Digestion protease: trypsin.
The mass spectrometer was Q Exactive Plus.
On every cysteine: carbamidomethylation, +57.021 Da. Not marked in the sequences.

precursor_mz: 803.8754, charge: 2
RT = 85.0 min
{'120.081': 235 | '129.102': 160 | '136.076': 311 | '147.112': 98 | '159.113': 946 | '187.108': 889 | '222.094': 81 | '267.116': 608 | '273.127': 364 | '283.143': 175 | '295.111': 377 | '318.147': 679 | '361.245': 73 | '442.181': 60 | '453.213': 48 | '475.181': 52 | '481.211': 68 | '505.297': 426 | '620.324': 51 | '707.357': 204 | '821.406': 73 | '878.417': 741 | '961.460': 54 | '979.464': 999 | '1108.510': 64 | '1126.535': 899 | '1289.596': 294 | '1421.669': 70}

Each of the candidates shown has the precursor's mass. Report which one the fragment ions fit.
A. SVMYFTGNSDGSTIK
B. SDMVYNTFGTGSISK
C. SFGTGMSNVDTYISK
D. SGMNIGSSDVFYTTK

A, that is, SVMYFTGNSDGSTIK. The counts of b and y ions that match are 13 for A, 1 for B, 1 for C and 1 for D.

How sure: almost certain
Peak assignments: 147.112 y1 +K, 361.245 y3 +TI, 505.297 y5 +GS, 620.324 y6 +D, 707.357 y7 +S, 821.406 y8 +N, 878.417 y9 +G, 979.464 y10 +T, 1126.535 y11 +F, 1289.596 y12 +Y, 187.108 b2 +SV, 318.147 b3 +M, 481.211 b4 +Y, 129.102 y1-H2O, 961.460 y10-H2O, 159.113 a2, 453.213 a4, 267.116 MY-CO internal, 295.111 MY internal, 442.181 MYF internal, 120.081 immonium F, 136.076 immonium Y